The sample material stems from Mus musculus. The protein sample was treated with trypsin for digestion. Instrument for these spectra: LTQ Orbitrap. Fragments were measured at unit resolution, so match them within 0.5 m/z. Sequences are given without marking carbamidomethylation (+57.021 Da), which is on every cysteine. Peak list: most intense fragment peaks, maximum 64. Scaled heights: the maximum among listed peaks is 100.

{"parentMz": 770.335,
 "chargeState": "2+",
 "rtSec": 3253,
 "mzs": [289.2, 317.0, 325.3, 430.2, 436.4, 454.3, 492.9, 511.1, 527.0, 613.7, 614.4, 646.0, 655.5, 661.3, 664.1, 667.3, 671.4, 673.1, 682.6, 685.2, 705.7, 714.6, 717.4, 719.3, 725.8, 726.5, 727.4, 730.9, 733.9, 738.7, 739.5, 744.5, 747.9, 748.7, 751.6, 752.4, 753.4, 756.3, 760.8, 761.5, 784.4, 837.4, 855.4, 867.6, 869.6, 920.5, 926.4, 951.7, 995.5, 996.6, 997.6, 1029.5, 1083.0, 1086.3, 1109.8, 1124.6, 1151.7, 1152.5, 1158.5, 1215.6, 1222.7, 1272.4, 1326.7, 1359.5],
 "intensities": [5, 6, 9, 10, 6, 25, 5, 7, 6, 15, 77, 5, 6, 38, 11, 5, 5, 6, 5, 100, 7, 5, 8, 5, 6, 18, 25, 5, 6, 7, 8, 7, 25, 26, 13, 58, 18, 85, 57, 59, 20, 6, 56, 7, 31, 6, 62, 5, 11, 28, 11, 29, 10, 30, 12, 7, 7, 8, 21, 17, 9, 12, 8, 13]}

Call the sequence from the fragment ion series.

The precursor at m/z 770.335 with charge 2+ has a neutral mass of 1538.655 Da.

The y ions, taken from the C-terminus, build up from water plus a proton (19.018):
y? 325.3: +306.3 = an unresolved gap
y? 454.3: +129.0 = E
y? 614.4: +160.1 = C(+57.02)
y? 685.2: +70.8 = A
y? 756.3: +71.1 = A
y? 869.6: +113.3 = L/I
y? 1029.5: +159.9 = C(+57.02)
y? 1158.5: +129.0 = E
From the last y ion to the intact peptide (MH+): 381.2 = an unresolved gap

The b series is read from the N-terminus and starts from a proton (1.007):
b? 511.1: +510.1 = an unresolved gap
b? 671.4: +160.3 = C(+57.02)
b? 784.4: +113.0 = L/I
b? 855.4: +71.0 = A
b? 926.4: +71.0 = A
b? 1086.3: +159.9 = C(+57.02)
b? 1215.6: +129.3 = E
b? 1272.4: +56.8 = G
b? 1359.5: +87.1 = S
From the last b ion to the whole peptide (MH+ - H2O): 162.2 = an unresolved gap

From these steps alone: [gap 381.2]ECLAACEGS[gap 162.2]. Read L as L or I.

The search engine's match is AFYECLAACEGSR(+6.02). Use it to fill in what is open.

- AFY: calculated 381.169, observed 381.2
- R(+6.02): calculated 162.121, observed 162.2
Its calculated mass is 1538.659 Da, and the precursor gives 1538.655.

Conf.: firm, 99%
Interpreted peaks: 325.3 (y3) | 454.3 (y4) | 511.1 (b4) | 614.4 (y5) | 661.3 (y11²⁺) | 667.3 (y6-H2O) | 671.4 (b5) | 685.2 (y6) | 725.8 (y12-H2O²⁺) | 756.3 (y7) | 761.5 (prec-H2O²⁺) | 784.4 (b6) | 837.4 (b7-H2O) | 855.4 (b7) | 869.6 (y8) | 926.4 (b8) | 1029.5 (y9) | 1086.3 (b9) | 1158.5 (y10) | 1215.6 (b10) | 1272.4 (b11) | 1359.5 (b12)